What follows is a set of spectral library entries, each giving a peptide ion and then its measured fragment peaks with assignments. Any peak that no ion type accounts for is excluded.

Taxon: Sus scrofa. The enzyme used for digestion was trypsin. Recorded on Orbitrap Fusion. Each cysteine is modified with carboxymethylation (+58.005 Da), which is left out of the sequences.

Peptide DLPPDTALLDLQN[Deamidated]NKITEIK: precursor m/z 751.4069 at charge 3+
201.124 70 (a2)
229.119 17 (b2)
260.197 31 (y2)
385.175 13 (int PDTA)
423.259 31 (y7^2)
480.780 9 (y8^2)
482.226 12 (int PPDTA)
490.289 17 (y4)
595.314 18 (int PPDTAL)
601.347 15 (y10^2)
603.367 12 (y5)
675.372 100 (y18^3)
823.423 73 (b8)
845.515 14 (y7)
857.976 8 (y15^2)
915.496 13 (y16^2)
936.497 11 (b9)
960.538 41 (y8)
964.025 27 (y17^2)
1012.553 32 (y18^2)
1013.054 69 (y18^2+i)
1071.562 14 (y9-NH3)
1088.602 10 (y9)
1201.678 11 (y10)
1316.703 12 (y11)
Confidence: very strong, 98%

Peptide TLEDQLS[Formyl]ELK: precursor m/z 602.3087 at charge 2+
129.103 5 (y1-H2O)
130.087 3 (y1-NH3)
147.114 6 (y1)
187.145 100 (a2)
215.140 22 (b2)
243.135 2 (int LE)
244.094 5 (int DQ)
260.199 6 (y2)
355.128 5 (int EDQ-H2O)
373.139 3 (int EDQ)
389.243 3 (y3)
486.255 2 (y4-H2O)
504.270 9 (y4)
617.354 7 (y5)
728.387 6 (y6-NH3)
745.413 8 (y6)
860.440 22 (y7)
971.473 9 (y8-H2O)
989.483 56 (y8)
Confidence: strong, 90%

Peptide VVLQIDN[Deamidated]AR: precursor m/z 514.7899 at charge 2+
101.071 8 (immonium Q)
171.150 74 (a2)
175.119 27 (y1)
199.145 44 (b2)
246.157 59 (y2)
350.178 12 (y6-H2O^2)
361.183 14 (y3)
476.214 22 (y4)
589.298 67 (y5)
700.334 26 (y6-NH3)
717.356 54 (y6)
830.441 100 (y7)
929.507 9 (y8)
Confidence: very strong, 99%